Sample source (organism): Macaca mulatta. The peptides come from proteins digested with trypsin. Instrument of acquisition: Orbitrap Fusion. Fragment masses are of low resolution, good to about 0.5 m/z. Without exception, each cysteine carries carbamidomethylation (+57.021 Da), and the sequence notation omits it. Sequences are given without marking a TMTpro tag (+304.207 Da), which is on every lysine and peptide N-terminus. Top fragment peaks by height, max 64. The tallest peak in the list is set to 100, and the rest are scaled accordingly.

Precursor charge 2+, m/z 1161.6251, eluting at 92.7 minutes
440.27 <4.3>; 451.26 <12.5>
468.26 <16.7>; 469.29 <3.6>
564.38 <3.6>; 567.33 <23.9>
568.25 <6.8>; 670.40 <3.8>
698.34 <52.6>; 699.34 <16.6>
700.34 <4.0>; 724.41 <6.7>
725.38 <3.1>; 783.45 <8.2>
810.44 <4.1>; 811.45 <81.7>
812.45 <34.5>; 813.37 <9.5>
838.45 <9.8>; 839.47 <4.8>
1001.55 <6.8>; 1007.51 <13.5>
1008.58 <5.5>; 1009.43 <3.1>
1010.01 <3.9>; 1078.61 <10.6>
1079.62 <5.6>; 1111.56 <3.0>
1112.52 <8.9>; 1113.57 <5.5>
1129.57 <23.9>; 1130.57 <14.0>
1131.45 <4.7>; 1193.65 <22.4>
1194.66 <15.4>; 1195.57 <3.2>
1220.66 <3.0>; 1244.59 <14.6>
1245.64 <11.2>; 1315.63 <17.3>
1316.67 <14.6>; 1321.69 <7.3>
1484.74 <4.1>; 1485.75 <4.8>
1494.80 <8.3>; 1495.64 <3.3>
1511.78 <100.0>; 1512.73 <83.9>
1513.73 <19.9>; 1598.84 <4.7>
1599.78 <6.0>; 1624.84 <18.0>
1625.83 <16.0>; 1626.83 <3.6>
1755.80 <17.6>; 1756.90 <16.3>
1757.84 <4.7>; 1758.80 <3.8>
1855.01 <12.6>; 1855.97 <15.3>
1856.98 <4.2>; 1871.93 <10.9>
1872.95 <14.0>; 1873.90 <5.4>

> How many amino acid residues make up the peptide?
Residues: 14.

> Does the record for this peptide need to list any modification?
No modification to report.

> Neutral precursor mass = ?
2321.236 Da, calculated as (m/z − 1.00728) × 2.

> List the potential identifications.
YVMLPVADQYNCIK
Probability correct: 99%

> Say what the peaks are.
440.27 is a1 | 451.26 is y1 | 468.26 is b1 | 469.29 is b1 isotope | 564.38 is y2 | 567.33 is b2 | 568.25 is b2 isotope | 670.40 is a3 | 698.34 is b3 | 699.34 is b3 isotope | 724.41 is y3 | 725.38 is y3 isotope | 783.45 is a4 | 811.45 is b4 | 812.45 is b4 isotope | 838.45 is y4 | 839.47 is y4 isotope | 1001.55 is y5 | 1007.51 is b6 | 1008.58 is b6 isotope | 1078.61 is b7 | 1079.62 is b7 isotope | 1111.56 is y6-H2O | 1112.52 is y6-NH3 | 1113.57 is y6-NH3 isotope | 1129.57 is y6 | 1130.57 is y6 isotope | 1193.65 is b8 | 1194.66 is b8 isotope | 1244.59 is y7 | 1245.64 is y7 isotope | 1315.63 is y8 | 1316.67 is y8 isotope | 1321.69 is b9 | 1484.74 is b10 | 1485.75 is b10 isotope | 1494.80 is y10-NH3 | 1495.64 is y10-NH3 isotope | 1511.78 is y10 | 1512.73 is y10 isotope | 1598.84 is b11 | 1624.84 is y11 | 1625.83 is y11 isotope | 1755.80 is y12 | 1756.90 is y12 isotope | 1758.80 is b12 | 1855.01 is y13 | 1855.97 is y13 isotope | 1871.93 is b13 | 1872.95 is b13 isotope

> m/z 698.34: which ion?
At m/z 698.34: b3, corresponding to the first 3 residues (YVM), charge 1+.

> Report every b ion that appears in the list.
b1, b2, b3, b4, b6, b7, b8, b9, b10, b11, b12 and b13.

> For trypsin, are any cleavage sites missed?
None were missed.